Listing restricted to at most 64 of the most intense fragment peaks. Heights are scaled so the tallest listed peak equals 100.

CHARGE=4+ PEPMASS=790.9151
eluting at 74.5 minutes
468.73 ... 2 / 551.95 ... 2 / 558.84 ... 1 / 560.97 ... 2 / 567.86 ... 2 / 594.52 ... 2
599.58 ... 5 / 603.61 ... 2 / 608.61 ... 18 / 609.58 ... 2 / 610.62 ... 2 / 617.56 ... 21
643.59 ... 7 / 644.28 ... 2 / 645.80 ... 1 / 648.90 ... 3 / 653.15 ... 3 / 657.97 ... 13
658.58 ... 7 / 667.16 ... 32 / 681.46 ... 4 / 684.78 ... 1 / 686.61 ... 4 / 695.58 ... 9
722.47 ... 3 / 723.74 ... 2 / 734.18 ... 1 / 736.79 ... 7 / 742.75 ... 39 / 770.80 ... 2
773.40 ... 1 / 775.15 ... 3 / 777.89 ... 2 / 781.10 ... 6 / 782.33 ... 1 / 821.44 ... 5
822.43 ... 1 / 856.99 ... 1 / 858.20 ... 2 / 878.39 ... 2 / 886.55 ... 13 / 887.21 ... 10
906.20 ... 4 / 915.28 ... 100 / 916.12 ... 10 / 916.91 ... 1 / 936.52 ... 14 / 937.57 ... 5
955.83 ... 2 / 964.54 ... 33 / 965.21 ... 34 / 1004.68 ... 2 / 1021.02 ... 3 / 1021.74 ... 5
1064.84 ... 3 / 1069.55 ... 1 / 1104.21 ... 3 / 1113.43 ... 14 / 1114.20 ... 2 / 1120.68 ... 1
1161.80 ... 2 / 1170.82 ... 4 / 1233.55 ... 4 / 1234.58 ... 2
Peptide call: LHLQTEVDPSLVGGM(+15.99)TVTIGDKFIDMSLK
Posterior probability: 0.55
Runners-up: LHLQTEVDPSLVGGMTVTIGDKFIDM(+15.99)SLK, probability 0.35
Neutral mass: 3159.631 Da
Assigned peaks, taking the likeliest candidate:
mz,ion
608.61,b11-H2O++
617.56,b11++
657.97,b12-H2O++
667.16,b12++
695.58,b13++
722.47,b6
742.75,y21+++
821.44,b7
822.43,b7 13C
858.20,y15++
886.55,y16++
915.28,y17++
936.52,b8
937.57,b8 13C
964.54,y18++
1021.02,y19++
1064.84,y20++
1104.21,y21-H2O++
1113.43,y21++
1170.82,y22++
1233.55,b11
1234.58,b11 13C

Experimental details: In terms of species, the sample is from Magallana gigas. The sample: material: gill mitochondria. Cleavage enzyme: trypsin. Fragmented using CID. MS2 resolution: low (0.5 m/z tolerance).